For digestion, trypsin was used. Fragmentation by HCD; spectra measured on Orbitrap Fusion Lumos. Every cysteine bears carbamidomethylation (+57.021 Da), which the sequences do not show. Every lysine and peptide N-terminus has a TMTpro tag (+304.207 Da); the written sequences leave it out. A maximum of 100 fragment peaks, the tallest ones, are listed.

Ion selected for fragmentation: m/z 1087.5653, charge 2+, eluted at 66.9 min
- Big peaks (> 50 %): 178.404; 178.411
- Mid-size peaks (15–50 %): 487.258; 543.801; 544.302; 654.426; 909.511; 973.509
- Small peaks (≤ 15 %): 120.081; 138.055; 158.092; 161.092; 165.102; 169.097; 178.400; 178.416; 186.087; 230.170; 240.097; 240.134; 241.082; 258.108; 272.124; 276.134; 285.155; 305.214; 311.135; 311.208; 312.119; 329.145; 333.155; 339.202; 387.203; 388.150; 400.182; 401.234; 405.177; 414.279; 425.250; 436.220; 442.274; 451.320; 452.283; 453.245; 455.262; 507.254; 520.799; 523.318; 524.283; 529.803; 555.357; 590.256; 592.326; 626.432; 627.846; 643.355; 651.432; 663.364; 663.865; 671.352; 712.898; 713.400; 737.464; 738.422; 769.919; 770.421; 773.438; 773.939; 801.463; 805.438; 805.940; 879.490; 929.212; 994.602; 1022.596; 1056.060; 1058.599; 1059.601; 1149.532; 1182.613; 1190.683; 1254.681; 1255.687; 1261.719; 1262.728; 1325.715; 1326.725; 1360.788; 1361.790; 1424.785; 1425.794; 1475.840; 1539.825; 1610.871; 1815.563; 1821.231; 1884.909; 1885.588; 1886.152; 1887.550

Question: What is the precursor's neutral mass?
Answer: 2173.116 Da. Working: subtract the proton mass 1.00728 from the m/z, then multiply by 2.

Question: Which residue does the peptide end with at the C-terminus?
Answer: That is alanine (A).

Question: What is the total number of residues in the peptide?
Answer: The peptide is 18 residues long.

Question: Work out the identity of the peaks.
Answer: 973.509 (b6) | 654.426 (b3) | 909.511 (b6-64) | 240.134 (int. PAA) | 1022.596 (b7-64) | 627.846 (b9^2) | 442.274 (b1) | 555.357 (b2) | 805.940 (b13^2 iso1) | 524.283 (int. PAAVNA) | 453.245 (int. PAAVN) | 120.081 (immonium F) | 1255.687 (b9 iso1) | 663.364 (b10^2) | 805.438 (b13^2) | 339.202 (int. PAAV) | 1326.725 (b10 iso1) | 333.155 (int. NAF) | 1254.681 (b9) | 285.155 (int. AVN) | 801.463 (b4) | 405.177 (int. FQE) | 770.421 (b12^2 iso1) | 713.400 (b11^2 iso1) | 626.432 (a3) | 712.898 (b11^2) | 400.182 (y4-18) | 329.145 (int. QEA) | 1325.715 (b10) | 305.214 (cleaved tag) | 1262.728 (b10-64 iso1) | 1424.785 (b11) | 737.464 (b4-64) | 161.092 (y2) | 1261.719 (b10-64) | 769.919 (b12^2) | 1190.683 (b9-64) | 414.279 (a1) | 1360.788 (b11-64) | 311.135 (int. QEA-18) | 272.124 (y3-18)

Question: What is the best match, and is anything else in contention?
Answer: HLVM[Oxidation]GDIPAAVNAFQEAA (very high)

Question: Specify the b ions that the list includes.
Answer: b1, b2, b3, b4, b6, b9, b10, b11, b12 and b13.